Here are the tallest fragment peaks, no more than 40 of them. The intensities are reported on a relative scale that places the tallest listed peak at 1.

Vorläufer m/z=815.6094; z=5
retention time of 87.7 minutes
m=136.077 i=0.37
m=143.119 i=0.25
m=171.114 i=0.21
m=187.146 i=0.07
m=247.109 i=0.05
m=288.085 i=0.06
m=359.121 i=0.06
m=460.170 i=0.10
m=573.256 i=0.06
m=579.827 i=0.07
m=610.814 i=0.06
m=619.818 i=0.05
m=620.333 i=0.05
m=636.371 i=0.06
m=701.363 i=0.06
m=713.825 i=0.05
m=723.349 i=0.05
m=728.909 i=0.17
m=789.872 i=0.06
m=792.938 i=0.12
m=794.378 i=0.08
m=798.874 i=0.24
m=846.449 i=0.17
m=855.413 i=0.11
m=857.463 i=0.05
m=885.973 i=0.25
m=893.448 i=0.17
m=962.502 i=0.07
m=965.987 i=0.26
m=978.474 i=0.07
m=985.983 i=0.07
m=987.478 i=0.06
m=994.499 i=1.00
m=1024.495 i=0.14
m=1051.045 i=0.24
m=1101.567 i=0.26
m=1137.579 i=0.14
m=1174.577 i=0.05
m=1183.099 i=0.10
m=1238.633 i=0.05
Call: VASGNDHLVMLTADGDLYTLGC(cam)GEQGQLGRVPELFANR (99%)
Formula: C174H277N51O58S2; Theoretical neutral mass: 4072.9735 Da; Intensity explained: 90%; Bond coverage: 19 of 37; Protein match: Regulator of chromosome condensation (RCC1, P18754); Location: 177-214; Observed mass: 4073.011 Da; Residues whose order the peaks leave open: V1-A2, S3-L8, A13-D16, G26-Q27, G29-V31, P32-R38
Ions assigned:
y18 2+: 994.499
immonium Y: 136.077
y17 2+: 965.987
y20 2+: 1101.567
a2: 143.119
y16 2+: 885.973
y19 2+: 1051.045
b16 2+: 798.874
b2: 171.114
b9: 893.448
y13 2+: 728.909
y7: 846.449
b11: 1137.579
b10: 1024.495
y14 2+: 792.938
b17 2+: 855.413
y21 2+: 1183.099
b8: 794.378
y18-NH3 2+: 985.983
b19-H2O 2+: 978.474
y10 2+: 579.827
b16-H2O 2+: 789.872
int. ADGD: 359.121
int. DGD: 288.085
y11 2+: 636.371
b12-H2O 2+: 610.814
b19 2+: 987.478
b12 2+: 619.818
b12: 1238.633
y15 2+: 857.463
y21-NH3 2+: 1174.577

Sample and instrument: organism=Homo sapiens. Cleaved with trypsin. The data were collected using HCD fragmentation.